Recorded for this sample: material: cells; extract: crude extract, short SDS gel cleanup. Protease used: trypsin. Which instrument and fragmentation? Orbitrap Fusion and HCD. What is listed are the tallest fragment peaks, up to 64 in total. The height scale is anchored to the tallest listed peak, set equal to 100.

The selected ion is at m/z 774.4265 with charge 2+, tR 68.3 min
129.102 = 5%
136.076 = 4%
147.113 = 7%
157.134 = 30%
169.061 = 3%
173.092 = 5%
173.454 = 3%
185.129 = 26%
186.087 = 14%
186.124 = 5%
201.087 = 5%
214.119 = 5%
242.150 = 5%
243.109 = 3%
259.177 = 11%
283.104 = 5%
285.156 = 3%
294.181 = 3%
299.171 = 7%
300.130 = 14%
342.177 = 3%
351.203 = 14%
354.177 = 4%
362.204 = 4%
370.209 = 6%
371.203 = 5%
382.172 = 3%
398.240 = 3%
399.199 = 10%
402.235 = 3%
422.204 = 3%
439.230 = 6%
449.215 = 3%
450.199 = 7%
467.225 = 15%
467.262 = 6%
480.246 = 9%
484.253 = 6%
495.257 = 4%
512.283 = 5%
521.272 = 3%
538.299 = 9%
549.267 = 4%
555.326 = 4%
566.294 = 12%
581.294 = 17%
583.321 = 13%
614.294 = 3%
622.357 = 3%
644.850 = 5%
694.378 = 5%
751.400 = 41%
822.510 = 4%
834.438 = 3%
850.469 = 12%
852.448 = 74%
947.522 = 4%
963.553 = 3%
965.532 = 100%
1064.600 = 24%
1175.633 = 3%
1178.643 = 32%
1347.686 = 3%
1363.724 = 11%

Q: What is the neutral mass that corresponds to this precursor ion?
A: That works out to 1546.838 Da: (m/z − 1.00728) × 2.

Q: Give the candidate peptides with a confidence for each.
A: ALGQNVITGLTEGFK (99%)

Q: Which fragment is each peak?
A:
129.102  y1-H2O
147.113  y1
157.134  a2
185.129  b2
186.087  int(GQ)
186.124  int(NV-CO)
214.119  int(NV)
242.150  b3
243.109  int(QN)
294.181  y2
299.171  int(LGQ)
300.130  int(GQN)
342.177  int(QNV)
351.203  y3
370.209  b4
399.199  int(GQNV)
467.225  b5-NH3
480.246  y4
484.253  b5
555.326  a6
566.294  b6-NH3
581.294  y5
583.321  b6
644.850  y12-H2O^2
694.378  y6
751.400  y7
834.438  y8-H2O
852.448  y8
947.522  y9-H2O
965.532  y9
1064.600  y10
1178.643  y11
1363.724  y13

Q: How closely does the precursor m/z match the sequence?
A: Expected m/z 774.4250; deviation +1.9 ppm.